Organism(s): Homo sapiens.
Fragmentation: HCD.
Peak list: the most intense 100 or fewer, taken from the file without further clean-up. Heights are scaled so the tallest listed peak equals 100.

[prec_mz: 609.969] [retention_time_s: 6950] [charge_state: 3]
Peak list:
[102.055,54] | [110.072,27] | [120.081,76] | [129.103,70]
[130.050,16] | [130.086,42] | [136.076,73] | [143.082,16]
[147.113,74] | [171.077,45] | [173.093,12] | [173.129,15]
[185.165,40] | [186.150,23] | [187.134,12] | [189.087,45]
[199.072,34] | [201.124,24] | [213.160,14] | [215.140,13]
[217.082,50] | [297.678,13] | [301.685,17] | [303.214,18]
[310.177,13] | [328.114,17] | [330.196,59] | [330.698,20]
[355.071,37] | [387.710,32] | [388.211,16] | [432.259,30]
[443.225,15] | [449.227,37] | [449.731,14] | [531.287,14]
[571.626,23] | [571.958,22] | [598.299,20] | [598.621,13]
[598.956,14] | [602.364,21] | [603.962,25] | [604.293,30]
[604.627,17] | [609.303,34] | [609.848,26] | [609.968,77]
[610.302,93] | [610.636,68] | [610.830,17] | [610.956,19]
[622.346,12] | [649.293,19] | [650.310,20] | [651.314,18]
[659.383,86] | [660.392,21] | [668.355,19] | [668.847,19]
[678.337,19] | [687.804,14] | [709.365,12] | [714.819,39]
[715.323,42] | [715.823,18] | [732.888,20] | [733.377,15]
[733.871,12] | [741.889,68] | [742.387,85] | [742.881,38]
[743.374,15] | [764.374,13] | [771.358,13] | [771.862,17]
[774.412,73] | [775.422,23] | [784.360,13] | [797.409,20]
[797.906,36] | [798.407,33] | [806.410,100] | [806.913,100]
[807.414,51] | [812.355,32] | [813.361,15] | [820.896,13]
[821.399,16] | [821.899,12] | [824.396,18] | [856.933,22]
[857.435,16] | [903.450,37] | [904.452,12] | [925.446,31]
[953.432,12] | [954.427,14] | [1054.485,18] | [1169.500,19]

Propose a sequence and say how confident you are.
N[Deamidated]TEFRYLEDGGLERK [99%]

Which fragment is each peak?
- 806.913: y13++ 13C
- 806.410: y13++
- 610.302: precursor+++ 13C
- 659.383: y6+
- 742.387: y12++ 13C
- 609.968: precursor+++
- 120.081: immonium F
- 147.113: y1+
- 774.412: y7+
- 136.076: immonium Y
- 129.103: y1-H2O+
- 610.636: precursor+++ 13C2
- 741.889: y12++
- 330.196: y6++
- 102.055: immonium E
- 807.414: y13++ 13C2
- 217.082: b2+
- 189.087: a2+
- 130.086: y1-NH3+
- 903.450: y8+
- 797.906: y13-H2O++ 13C
- 199.072: b2-H2O+
- 798.407: y13-H2O++ 13C2
- 812.355: b6+
- 387.710: y7++
- 925.446: b7+
- 432.259: y3+
- 604.293: precursor-H2O+++ 13C
- 603.962: precursor-H2O+++
- 571.626: y14+++
- 856.933: y14++
- 571.958: y14+++ 13C
- 660.392: y6+ 13C
- 602.364: y5+
- 732.888: y12-H2O++
- 330.698: y6++ 13C
- 797.409: y13-H2O++
- 649.293: b5+
- 668.355: y11++
- 1054.485: b8+
- 303.214: y2+
- 301.685: y5++
- 328.114: b3-H2O+
- 604.627: precursor-H2O+++ 13C2
- 388.211: y7++ 13C
- 857.435: y14++ 13C
- 813.361: b6+ 13C
- 733.377: y12-NH3++
- 443.225: y8-H2O++
- 784.360: a6+
- 904.452: y8+ 13C